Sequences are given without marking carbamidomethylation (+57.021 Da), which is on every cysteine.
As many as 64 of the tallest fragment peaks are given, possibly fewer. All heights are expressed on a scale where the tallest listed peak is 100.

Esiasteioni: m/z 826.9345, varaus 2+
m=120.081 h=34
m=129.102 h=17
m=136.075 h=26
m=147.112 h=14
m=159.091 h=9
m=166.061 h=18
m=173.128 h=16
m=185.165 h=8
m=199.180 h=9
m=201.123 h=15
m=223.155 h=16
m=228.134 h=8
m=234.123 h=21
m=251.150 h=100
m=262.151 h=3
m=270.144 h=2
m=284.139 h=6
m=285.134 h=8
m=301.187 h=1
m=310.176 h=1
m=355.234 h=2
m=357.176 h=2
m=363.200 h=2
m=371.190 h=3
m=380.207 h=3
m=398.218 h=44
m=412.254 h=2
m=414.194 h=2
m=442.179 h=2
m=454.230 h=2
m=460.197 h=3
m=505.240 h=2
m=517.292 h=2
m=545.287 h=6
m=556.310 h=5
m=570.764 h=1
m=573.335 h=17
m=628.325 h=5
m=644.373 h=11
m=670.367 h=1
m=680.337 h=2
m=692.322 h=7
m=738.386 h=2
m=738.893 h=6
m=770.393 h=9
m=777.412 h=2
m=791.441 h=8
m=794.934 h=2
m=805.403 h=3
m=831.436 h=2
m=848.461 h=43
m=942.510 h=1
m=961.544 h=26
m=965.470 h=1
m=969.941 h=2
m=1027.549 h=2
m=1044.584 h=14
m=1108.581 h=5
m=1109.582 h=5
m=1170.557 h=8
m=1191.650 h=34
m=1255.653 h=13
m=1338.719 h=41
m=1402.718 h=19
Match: LHFFM[Oxidation]LGFAPLTSR
Posterior probability: 75%
Peak annotations: 120.081: immonium F | 223.155: a2 | 251.150: b2 | 262.151: y2 | 285.134: internal HF | 363.200: y3 | 380.207: b3-H2O | 398.218: b3 | 442.179: internal FFM[Oxidation] | 517.292: a4 | 545.287: b4 | 556.310: y5-NH3 | 573.335: y5 | 628.325: y11++ | 644.373: y6 | 692.322: b5 | 770.393: y13++ | 777.412: a6 | 791.441: y7 | 794.934: parent-CH4SO++ | 805.403: b6 | 831.436: y8-NH3 | 848.461: y8 | 961.544: y9 | 1044.584: y10-CH4SO | 1108.581: y10 | 1109.582: y10 isotope | 1191.650: y11-CH4SO | 1255.653: y11 | 1338.719: y12-CH4SO | 1402.718: y12

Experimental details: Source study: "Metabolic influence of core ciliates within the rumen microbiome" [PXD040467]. Sample origin: Bos taurus. Recorded for this sample: material: rumen fluid; extract: SDS lysate, in-gel tryptic digest. The protein sample was treated with trypsin for digestion. Which instrument? Q Exactive HF.